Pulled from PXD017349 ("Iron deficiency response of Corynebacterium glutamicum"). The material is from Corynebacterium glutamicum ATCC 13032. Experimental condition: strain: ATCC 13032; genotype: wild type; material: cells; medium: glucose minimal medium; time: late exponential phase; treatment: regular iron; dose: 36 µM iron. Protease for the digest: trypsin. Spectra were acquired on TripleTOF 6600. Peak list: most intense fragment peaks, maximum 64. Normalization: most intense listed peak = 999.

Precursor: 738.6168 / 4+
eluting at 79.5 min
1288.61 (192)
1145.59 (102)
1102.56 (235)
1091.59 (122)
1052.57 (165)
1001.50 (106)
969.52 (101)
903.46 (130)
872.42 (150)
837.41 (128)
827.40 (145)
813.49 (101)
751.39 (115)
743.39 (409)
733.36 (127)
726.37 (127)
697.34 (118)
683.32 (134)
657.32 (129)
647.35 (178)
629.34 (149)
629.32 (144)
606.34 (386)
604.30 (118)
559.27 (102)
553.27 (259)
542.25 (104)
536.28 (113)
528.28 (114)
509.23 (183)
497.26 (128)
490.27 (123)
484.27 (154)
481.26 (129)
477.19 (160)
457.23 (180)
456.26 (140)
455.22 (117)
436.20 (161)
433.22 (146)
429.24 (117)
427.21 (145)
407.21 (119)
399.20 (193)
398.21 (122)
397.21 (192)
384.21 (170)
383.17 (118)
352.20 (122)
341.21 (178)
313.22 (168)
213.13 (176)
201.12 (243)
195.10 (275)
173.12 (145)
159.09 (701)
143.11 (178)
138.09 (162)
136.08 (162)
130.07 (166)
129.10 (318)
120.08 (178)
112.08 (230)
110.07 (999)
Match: SNIHTPTVEDWAALKADVMEHGLFNR
Estimated confidence: weak, 60%
Other contenders: none
Precursor neutral mass: 2950.438 Da
Fragment annotation: 606.34 y5; 743.39 y6; 872.42 y7; 1102.56 y9; 1288.61 y11; 553.27 b5; 726.37 y6-NH3; 733.36 b7-H2O; 110.07 H immonium; 120.08 F immonium; 159.09 W immonium